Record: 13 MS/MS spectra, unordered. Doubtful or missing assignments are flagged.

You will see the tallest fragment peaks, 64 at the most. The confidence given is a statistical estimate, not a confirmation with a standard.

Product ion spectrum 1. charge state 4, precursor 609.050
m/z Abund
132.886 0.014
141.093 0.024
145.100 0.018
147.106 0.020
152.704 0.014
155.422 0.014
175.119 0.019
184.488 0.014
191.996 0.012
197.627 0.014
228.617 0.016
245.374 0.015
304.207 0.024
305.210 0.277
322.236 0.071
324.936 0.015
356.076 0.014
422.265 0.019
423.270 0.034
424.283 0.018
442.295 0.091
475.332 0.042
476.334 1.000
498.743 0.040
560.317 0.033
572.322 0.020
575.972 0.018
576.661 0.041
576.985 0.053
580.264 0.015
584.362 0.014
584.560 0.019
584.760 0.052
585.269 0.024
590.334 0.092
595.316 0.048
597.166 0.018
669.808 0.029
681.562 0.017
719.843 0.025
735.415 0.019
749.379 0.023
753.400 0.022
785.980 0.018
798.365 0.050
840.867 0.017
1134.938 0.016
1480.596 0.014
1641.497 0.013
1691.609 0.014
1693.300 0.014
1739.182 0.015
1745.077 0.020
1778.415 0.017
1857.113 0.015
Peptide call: [iTRAQ8plex]-STLM[Oxidation]NEVVAPASHT[Phospho]PPPER, 0.65; [iTRAQ8plex]-STLM[Oxidation]NEVVAPAS[Phospho]HTPPPER, 0.25
Protein match: Uncharacterized protein (PHATRDRAFT_48657, B7G810); Organism: Phaeodactylum tricornutum; Precursor neutral mass: 2432.171 Da
Peak labels, taking the likeliest candidate: 305.210: tag ion | 584.760: y10 2+ | 595.316: y5 | 669.808: y12 2+ | 753.400: b4 | 584.560: parent-H3PO4 4+ | 735.415: b4-H2O | 175.119: y1

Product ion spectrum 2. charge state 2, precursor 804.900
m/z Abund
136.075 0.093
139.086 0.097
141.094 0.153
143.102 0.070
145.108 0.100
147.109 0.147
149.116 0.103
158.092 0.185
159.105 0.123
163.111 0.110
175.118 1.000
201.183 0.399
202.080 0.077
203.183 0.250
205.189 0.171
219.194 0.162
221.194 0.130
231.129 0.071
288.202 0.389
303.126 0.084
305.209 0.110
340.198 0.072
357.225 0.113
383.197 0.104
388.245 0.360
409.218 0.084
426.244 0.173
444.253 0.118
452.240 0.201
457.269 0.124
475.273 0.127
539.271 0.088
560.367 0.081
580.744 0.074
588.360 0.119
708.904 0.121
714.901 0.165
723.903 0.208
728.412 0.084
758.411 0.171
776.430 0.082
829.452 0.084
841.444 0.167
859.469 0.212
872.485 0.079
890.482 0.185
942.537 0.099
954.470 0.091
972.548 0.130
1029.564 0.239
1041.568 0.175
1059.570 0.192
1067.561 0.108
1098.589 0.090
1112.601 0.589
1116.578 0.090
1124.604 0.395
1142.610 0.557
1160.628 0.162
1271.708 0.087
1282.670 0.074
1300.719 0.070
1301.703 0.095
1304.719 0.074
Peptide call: [iTRAQ8plex]-M[Oxidation]SITSNISS[Phospho]IR, 0.90; [iTRAQ8plex]-M[Oxidation]SITSNIS[Phospho]SIR, 0.05
Protein match: Uncharacterized protein (PTTT1_LOCUS37761, A0A8J9T955); Organism: Phaeodactylum tricornutum; Precursor neutral mass: 1607.785 Da
Peak labels, taking the likeliest candidate: 175.118: y1 | 288.202: y2 | 859.469: y8-H3PO4 | 452.240: b1 | 1059.570: y10-H3PO4 | 890.482: b6-CH4SO | 158.092: y1-NH3 | 758.411: y7-H3PO4 | 972.548: y9-H3PO4 | 475.273: b2-CH4SO | 588.360: b3-CH4SO | 444.253: y4-H3PO4 | 357.225: y3-H3PO4 | 305.209: tag ion | 1067.561: b7 | 954.470: b6 | 539.271: b2 | 303.126: internal TSN | 776.430: b5-CH4SO

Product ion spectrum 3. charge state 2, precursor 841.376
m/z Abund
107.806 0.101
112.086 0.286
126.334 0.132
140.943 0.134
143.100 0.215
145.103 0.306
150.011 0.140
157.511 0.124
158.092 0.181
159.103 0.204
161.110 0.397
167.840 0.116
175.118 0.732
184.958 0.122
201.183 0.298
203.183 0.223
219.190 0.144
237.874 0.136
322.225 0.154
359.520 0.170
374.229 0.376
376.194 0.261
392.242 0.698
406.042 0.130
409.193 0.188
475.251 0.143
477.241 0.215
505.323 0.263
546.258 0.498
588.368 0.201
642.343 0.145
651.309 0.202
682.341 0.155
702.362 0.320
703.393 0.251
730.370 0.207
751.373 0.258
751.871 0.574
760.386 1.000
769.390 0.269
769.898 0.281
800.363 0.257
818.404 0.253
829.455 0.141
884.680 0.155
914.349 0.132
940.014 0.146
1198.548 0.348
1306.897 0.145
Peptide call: [iTRAQ8plex]-SLM[Oxidation]DDRS[Phospho]TSNR, 0.75; [iTRAQ8plex]-SLM[Oxidation]DDRST[Phospho]SNR, 0.25
Precursor neutral mass: 1680.737 Da
Peak labels, taking the likeliest candidate: 175.118: y1 | 392.242: b1 | 546.258: y5-H3PO4 | 702.362: y6-H3PO4 | 112.086: immonium R-NH3 | 505.323: b2 | 376.194: y3 | 703.393: b4-CH4SO | 477.241: y4 | 409.193: y7-H3PO4 2+ | 158.092: y1-NH3

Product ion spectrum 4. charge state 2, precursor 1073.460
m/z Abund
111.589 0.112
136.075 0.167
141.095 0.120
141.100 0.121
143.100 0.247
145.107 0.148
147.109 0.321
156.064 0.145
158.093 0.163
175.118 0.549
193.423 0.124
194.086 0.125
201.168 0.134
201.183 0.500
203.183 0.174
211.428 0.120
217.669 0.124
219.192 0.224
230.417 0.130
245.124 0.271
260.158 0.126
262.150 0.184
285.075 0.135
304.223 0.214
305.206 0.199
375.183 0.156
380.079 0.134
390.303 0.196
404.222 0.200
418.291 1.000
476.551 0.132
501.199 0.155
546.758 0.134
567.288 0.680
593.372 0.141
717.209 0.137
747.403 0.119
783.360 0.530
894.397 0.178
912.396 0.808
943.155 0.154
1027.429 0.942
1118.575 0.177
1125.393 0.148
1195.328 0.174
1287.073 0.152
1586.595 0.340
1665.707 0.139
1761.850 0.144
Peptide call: [iTRAQ8plex]-LSS[Phospho]GSTSDDESEYAASR, 0.40; [iTRAQ8plex]-LSSGS[Phospho]TSDDESEYAASR, 0.25; [iTRAQ8plex]-LS[Phospho]SGSTSDDESEYAASR, 0.15; [iTRAQ8plex]-LSSGSTS[Phospho]DDESEYAASR, 0.10
Protein match: Uncharacterized protein (UNC18, B7FYE7); Organism: Phaeodactylum tricornutum; Precursor neutral mass: 2144.905 Da
Peak labels, taking the likeliest candidate: 418.291: b1 | 1027.429: y9 | 912.396: y8 | 567.288: y5 | 175.118: y1 | 783.360: y7 | 245.124: y2-NH3 | 404.222: y4 | 390.303: a1 | 262.150: y2 | 894.397: y8-H2O | 136.075: immonium Y | 158.093: y1-NH3

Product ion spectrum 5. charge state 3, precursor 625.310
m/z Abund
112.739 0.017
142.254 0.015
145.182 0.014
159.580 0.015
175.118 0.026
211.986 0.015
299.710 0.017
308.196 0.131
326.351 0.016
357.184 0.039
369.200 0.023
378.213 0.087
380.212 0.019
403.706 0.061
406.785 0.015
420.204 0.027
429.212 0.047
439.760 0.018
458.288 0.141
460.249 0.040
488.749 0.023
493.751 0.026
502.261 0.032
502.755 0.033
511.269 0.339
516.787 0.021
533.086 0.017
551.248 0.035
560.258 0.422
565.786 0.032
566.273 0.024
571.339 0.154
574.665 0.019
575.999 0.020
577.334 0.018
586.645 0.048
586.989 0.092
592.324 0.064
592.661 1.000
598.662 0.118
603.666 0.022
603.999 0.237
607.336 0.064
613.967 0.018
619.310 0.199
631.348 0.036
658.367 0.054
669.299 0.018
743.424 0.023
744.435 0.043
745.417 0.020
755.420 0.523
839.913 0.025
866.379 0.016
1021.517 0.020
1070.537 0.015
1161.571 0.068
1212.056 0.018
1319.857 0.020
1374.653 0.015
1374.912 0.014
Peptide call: [iTRAQ8plex]-RAT[Phospho]GSFDPPVMGVR, 0.90
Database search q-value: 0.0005; Protein match: ubiquitinyl hydrolase 1 (PHATRDRAFT_42571, B7FNS9); Organism: Phaeodactylum tricornutum; Precursor neutral mass: 1872.908 Da
Peak labels: 755.420: y7 | 560.258: b7 2+ | 511.269: b7-H3PO4 2+ | 619.310: parent-H2O 3+ | 308.196: b3-H3PO4 2+ | 378.213: y7 2+ | 1161.571: y11 | 658.367: y6 | 429.212: b5 2+ | 357.184: b3 2+ | 551.248: b7-H2O 2+ | 420.204: b5-H2O 2+ | 175.118: y1

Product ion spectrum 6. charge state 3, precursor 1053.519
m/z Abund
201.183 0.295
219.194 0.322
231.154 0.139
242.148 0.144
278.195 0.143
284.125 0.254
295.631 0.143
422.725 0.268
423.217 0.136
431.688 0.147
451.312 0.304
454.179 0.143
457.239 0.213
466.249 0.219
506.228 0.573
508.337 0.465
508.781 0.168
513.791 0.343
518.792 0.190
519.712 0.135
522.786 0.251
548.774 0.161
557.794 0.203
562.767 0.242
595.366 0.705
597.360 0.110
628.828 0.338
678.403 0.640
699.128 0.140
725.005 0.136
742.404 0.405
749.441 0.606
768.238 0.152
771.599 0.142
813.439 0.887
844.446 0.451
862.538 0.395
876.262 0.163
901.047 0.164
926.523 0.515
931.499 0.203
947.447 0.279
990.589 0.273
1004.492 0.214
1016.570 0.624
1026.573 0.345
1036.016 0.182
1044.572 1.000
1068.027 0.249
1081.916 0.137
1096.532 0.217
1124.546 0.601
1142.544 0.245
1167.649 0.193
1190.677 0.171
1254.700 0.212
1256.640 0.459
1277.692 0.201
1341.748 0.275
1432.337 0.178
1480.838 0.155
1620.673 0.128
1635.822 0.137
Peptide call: [iTRAQ8plex]-RAQS[Phospho]DSIPDATSGM[Oxidation]SSLQLAM[Oxidation]SGK[iTRAQ8plex], 0.90; [iTRAQ8plex]-RAQSDS[Phospho]IPDATSGM[Oxidation]SSLQLAM[Oxidation]SGK[iTRAQ8plex], 0.10
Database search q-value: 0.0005; Protein match: Uncharacterized protein (PHATRDRAFT_44298, B7FTM0); Organism: Phaeodactylum tricornutum; Precursor neutral mass: 3157.535 Da
Peak labels, taking the likeliest candidate: 1044.572: b7-H3PO4 | 813.439: y5 | 595.366: y3 | 678.403: y4-CH4SO | 749.441: y5-CH4SO | 1124.546: b7-H2O | 506.228: b6-H2O 2+ | 926.523: y6 | 508.337: y2 | 1256.640: b9-H3PO4 | 844.446: b5-H3PO4 | 742.404: y4 | 628.828: b9-H3PO4 2+ | 451.312: y1 | 947.447: b16-H3PO4 2+ | 1341.748: y10 | 990.589: y7-CH4SO | 422.725: b5-H3PO4 2+ | 284.125: internal PDA | 522.786: b7-H3PO4 2+ | 1068.027: b18-H3PO4 2+ | 1142.544: b7 | 562.767: b7-H2O 2+ | 466.249: b6-H3PO4 2+ | 1254.700: y9 | 931.499: b6-H3PO4 | 1167.649: y8 | 518.792: y7-H2O 2+ | 242.148: internal LQ

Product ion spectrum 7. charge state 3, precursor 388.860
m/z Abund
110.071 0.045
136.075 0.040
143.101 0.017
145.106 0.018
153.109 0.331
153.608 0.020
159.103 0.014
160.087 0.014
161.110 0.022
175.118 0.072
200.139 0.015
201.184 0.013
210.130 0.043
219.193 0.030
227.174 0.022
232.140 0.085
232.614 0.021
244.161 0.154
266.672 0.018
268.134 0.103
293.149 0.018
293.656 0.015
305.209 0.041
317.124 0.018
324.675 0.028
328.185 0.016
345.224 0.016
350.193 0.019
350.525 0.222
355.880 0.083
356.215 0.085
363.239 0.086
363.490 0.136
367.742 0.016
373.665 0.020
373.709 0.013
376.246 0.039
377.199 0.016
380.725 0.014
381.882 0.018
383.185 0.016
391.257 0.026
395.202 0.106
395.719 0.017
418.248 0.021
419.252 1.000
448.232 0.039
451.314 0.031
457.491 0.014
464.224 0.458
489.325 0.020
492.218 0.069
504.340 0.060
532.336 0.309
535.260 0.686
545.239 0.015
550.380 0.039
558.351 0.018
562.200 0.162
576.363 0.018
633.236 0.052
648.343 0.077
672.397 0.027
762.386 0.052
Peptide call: [iTRAQ8plex]-NIAS[Phospho]YGR, 0.99
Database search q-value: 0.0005; Protein match: Uncharacterized protein (PHATRDRAFT_48809, B7G8G2); Organism: Phaeodactylum tricornutum; Precursor neutral mass: 1163.558 Da
Peak labels: 419.252: b1 | 535.260: y5-H3PO4 | 464.224: y4-H3PO4 | 532.336: b2 | 562.200: y4 | 395.202: y3 | 268.134: y5-H3PO4 2+ | 232.140: y2 | 648.343: y6-H3PO4 | 175.118: y1 | 504.340: a2 | 633.236: y5 | 305.209: tag ion | 136.075: immonium Y | 324.675: y6-H3PO4 2+ | 672.397: b4-H3PO4 | 391.257: a1 | 232.614: y4-H3PO4 2+ | 373.665: y6 2+ | 317.124: y5 2+ | 383.185: parent-NH3 3+

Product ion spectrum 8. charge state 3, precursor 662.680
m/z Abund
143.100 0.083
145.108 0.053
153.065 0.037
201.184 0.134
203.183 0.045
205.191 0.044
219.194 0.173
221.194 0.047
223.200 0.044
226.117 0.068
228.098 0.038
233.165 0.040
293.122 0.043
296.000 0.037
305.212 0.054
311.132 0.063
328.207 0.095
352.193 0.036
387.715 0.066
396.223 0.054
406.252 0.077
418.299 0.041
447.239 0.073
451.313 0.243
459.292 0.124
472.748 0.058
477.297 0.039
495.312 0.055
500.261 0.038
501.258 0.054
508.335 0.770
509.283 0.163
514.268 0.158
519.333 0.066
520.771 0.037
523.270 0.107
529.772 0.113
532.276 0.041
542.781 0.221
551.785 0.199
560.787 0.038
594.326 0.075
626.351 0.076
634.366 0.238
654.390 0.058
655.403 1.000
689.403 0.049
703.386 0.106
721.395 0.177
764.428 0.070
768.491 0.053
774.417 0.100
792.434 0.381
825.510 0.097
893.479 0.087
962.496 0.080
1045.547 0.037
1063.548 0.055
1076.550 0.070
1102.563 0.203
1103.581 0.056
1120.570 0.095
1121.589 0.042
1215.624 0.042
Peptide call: [iTRAQ8plex]-TLDSATS[Phospho]TGIFGK[iTRAQ8plex], 0.90; [iTRAQ8plex]-TLDSATST[Phospho]GIFGK[iTRAQ8plex], 0.10
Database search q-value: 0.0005; Protein match: Uncharacterized protein (PHATR_46917, B5Y470); Organism: Phaeodactylum tricornutum; Precursor neutral mass: 1985.018 Da
Peak labels, taking the likeliest candidate: 655.403: y3 | 508.335: y2 | 792.434: b5 | 451.313: y1 | 634.366: b3 | 721.395: b4 | 703.386: b4-H2O | 774.417: b5-H2O | 825.510: y5 | 1120.570: b9-H3PO4 | 328.207: y3 2+ | 893.479: b6 | 962.496: b7-H3PO4 | 406.252: b1 | 519.333: b2 | 1063.548: b8-H3PO4 | 305.212: tag ion | 768.491: y4

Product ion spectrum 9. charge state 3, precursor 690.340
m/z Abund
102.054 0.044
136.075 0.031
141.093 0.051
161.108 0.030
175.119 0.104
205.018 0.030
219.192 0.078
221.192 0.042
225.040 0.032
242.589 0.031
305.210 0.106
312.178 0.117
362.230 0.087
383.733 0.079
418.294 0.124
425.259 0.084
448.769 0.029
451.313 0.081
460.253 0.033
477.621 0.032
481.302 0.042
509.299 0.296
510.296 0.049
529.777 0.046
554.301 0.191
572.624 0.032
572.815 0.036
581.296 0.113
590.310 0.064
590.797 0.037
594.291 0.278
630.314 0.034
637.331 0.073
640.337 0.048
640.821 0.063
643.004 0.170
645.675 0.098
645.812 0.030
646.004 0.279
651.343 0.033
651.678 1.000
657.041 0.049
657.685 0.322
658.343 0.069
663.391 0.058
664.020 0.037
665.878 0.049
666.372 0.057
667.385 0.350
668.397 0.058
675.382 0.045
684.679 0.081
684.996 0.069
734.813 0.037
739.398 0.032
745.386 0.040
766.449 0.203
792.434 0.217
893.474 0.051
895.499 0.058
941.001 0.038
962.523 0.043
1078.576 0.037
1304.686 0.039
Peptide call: [iTRAQ8plex]-LSTGETS[Phospho]NEVLELHR, 0.90; [iTRAQ8plex]-LSTGET[Phospho]SNEVLELHR, 0.10
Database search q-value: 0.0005; Protein match: Phosphatidic acid phosphatase type 2/haloperoxidase domain-containing protein (PHATRDRAFT_40261, B7GAY0); Organism: Phaeodactylum tricornutum; Precursor neutral mass: 2067.998 Da
Peak labels, taking the likeliest candidate: 667.385: y5 | 657.685: parent-H3PO4 3+ | 792.434: b5 | 766.449: y6 | 554.301: y4 | 418.294: b1 | 312.178: y2 | 305.210: tag ion | 175.119: y1 | 425.259: y3 | 684.679: parent-NH3 3+ | 383.733: y6 2+ | 590.310: y10-H3PO4 2+ | 895.499: y7 | 663.391: b4 | 893.474: b6 | 102.054: immonium E | 962.523: b7-H3PO4 | 1304.686: b10-H3PO4 | 1078.576: y9-H3PO4

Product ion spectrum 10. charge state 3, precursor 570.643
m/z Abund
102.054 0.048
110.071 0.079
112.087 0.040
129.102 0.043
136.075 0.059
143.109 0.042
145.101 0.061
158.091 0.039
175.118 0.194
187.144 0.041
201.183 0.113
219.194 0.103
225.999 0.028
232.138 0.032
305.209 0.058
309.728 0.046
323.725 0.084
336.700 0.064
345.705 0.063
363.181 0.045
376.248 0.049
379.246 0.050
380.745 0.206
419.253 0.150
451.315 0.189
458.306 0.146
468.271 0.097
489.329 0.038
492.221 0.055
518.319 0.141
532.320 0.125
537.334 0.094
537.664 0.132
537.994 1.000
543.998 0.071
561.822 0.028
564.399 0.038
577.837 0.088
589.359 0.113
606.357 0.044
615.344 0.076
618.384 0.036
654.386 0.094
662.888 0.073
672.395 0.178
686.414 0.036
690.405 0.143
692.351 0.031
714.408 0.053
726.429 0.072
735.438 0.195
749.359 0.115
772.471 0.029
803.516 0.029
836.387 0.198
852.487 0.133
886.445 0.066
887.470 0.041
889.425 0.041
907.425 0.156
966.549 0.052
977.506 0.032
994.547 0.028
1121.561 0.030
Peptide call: [iTRAQ8plex]-NVATIASGSIEMGR, 0.99
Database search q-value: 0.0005; Protein match: 60 kDa chaperonin (PTTT1_LOCUS29181, A0A8J9X3L6); Organism: Phaeodactylum tricornutum; Precursor neutral mass: 1708.907 Da
Peak labels: 836.387: y8 | 175.118: y1 | 672.395: b4-H2O | 907.425: y9 | 419.253: b1 | 690.405: b4 | 518.319: b2 | 749.359: y7 | 589.359: b3 | 305.209: tag ion | 492.221: y4 | 102.054: immonium E | 363.181: y3 | 889.425: y9-H2O | 112.087: immonium R-NH3 | 158.091: y1-NH3 | 232.138: y2 | 1121.561: y11

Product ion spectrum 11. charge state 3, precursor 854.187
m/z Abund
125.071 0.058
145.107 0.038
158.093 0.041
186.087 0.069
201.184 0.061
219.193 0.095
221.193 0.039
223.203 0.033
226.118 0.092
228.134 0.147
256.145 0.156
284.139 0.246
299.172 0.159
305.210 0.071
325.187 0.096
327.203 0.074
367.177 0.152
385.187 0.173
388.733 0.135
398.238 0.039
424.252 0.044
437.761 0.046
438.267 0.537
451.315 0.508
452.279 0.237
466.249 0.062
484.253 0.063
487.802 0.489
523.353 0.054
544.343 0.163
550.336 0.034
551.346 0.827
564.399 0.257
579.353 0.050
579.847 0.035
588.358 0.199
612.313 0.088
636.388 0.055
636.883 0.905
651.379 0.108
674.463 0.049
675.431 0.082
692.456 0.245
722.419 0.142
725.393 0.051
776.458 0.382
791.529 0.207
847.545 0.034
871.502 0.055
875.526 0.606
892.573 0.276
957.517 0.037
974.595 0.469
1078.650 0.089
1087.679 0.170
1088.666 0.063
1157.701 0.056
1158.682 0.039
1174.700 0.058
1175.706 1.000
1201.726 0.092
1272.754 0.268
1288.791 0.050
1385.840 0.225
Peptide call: [iTRAQ8plex]-FVPQVVLNALPWTVQIK[iTRAQ8plex], 0.99
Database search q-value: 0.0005; Protein match: Protein-S-isoprenylcysteine O-methyltransferase (PTTT1_LOCUS21258, A0A8J9X3M7); Organism: Phaeodactylum tricornutum; Precursor neutral mass: 2559.539 Da
Peak labels: 1175.706: y7 | 551.346: b2 | 875.526: b5 | 451.315: y1 | 974.595: b6 | 776.458: b4 | 892.573: y5 | 1272.754: b9 | 564.399: y2 | 284.139: internal PW | 692.456: y3 | 452.279: b1 | 1385.840: b10 | 791.529: y4 | 588.358: y7 2+ | 385.187: internal PWT | 1087.679: b7 | 299.172: internal LNA | 256.145: internal PW-CO | 367.177: internal PWT-H2O | 228.134: internal QV | 651.379: internal PQVVLN | 325.187: internal VPQ | 226.118: internal PQ | 1201.726: b8 | 1078.650: y6 | 612.313: internal PWTVQ | 675.431: y3-NH3 | 327.203: internal QVV | 305.210: tag ion | 186.087: internal NA | 484.253: internal PWTV | 1157.701: y7-H2O | 636.388: y8-NH3 2+ | 523.353: a2 | 725.393: internal PWTVQI | 1288.791: y8 | 579.353: y7-H2O 2+ | 424.252: internal VPQV | 158.093: internal NA-CO | 398.238: internal VLNA | 1158.682: y7-NH3 | 579.847: y7-NH3 2+

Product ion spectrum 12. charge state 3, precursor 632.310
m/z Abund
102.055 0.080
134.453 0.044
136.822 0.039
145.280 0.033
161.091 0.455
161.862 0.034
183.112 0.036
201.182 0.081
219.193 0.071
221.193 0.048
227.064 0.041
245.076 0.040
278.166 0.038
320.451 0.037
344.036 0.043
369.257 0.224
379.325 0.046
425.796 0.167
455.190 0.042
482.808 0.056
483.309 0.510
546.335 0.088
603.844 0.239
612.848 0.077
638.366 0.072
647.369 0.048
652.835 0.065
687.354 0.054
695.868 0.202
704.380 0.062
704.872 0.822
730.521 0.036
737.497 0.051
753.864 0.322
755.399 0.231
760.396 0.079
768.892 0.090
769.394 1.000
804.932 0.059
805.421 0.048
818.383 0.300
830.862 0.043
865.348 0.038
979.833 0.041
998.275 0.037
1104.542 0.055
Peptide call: [iTRAQ8plex]-K[iTRAQ8plex]LDGS[Phospho]DSDEVAA, 0.98
Protein match: Uncharacterized protein (PHATRDRAFT_48315, B7G6Q2); Organism: Phaeodactylum tricornutum; Precursor neutral mass: 1893.908 Da
Peak labels: 769.394: b9-H3PO4 2+ | 704.872: b8-H3PO4 2+ | 483.309: b3 2+ | 161.091: y2 | 753.864: b8 2+ | 818.383: b9 2+ | 603.844: b6-H3PO4 2+ | 369.257: b1 2+ | 425.796: b2 2+ | 546.335: b5-H3PO4 2+ | 102.055: immonium E | 652.835: b6 2+ | 687.354: b7-H2O 2+ | 737.497: b1 | 647.369: b7-H3PO4 2+ | 227.064: internal DE-H2O | 245.076: internal DE

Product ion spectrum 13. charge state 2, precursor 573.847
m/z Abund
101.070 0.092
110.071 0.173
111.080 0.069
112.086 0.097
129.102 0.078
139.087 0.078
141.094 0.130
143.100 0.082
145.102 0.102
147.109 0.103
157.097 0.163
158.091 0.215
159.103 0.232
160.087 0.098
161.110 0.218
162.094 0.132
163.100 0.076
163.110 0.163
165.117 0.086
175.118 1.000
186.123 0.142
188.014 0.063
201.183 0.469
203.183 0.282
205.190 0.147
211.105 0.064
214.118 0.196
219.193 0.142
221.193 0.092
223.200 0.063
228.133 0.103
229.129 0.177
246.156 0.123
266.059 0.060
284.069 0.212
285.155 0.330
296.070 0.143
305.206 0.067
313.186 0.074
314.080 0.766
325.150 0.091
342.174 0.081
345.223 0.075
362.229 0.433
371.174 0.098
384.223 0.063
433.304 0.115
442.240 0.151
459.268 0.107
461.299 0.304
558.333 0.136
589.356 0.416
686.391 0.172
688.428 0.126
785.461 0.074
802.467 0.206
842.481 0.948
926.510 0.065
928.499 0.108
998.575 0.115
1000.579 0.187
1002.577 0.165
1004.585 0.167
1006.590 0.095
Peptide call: [iTRAQ8plex]-GVQVNVAR, 0.99
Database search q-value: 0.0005; Protein match: Uncharacterized protein (PHATRDRAFT_49764, B7GBT9); Organism: Phaeodactylum tricornutum; Precursor neutral mass: 1145.679 Da
Peak labels: 175.118: y1 | 362.229: b1 | 589.356: b3 | 285.155: internal NVA | 461.299: b2 | 158.091: y1-NH3 | 802.467: b5 | 229.129: y2-NH3 | 686.391: y6 | 442.240: y4-NH3 | 558.333: y5 | 688.428: b4 | 246.156: y2 | 433.304: a2 | 459.268: y4 | 112.086: immonium R-NH3 | 101.070: immonium Q | 342.174: internal QVN | 345.223: y3 | 785.461: y7 | 313.186: internal VNV | 384.223: internal VNVA

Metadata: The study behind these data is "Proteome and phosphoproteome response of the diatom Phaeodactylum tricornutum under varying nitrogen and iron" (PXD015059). Origin (species): Phaeodactylum tricornutum. The proteins were cleaved with trypsin. What were the spectra measured on? LTQ Orbitrap Velos.